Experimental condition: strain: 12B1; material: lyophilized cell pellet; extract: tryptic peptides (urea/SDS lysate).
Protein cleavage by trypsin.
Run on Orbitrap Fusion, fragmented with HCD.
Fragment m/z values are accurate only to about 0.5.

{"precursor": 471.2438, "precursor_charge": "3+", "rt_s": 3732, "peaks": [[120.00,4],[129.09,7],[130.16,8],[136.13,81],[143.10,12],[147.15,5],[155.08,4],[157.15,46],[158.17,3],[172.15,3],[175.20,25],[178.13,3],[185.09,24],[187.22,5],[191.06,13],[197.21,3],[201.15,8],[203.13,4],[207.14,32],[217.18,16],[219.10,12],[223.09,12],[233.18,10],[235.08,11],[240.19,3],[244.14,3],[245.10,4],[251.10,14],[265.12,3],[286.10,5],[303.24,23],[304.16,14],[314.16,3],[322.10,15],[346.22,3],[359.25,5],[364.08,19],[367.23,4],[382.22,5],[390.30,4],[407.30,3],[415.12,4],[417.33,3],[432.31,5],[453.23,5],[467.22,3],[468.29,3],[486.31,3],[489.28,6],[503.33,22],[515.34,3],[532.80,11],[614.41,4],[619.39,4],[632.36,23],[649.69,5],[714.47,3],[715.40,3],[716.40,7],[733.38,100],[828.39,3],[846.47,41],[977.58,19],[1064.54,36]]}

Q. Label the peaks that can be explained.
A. 175.20 y1+, 303.24 y2+, 432.31 y3+, 503.33 y4+, 632.36 y5+, 733.38 y6+, 367.23 y6++, 846.47 y7+, 977.58 y8+, 489.28 y8++, 1064.54 y9+, 532.80 y9++, 185.09 b2+, 619.39 b11++, 486.31 y4-NH3+, 715.40 y6-H2O+, 716.40 y6-NH3+, 417.33 b4-H2O+, 407.30 a4+, 157.15 a2+ or y1-H2O+, 136.13 immonium Y

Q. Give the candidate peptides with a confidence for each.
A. IAYSMITEAEKR (prob. 0.99)

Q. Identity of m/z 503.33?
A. The peak at m/z 503.33 belongs to y4+, i.e. the last 4 residues (AEKR), charge 1+.

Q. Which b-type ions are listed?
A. b2 and b11.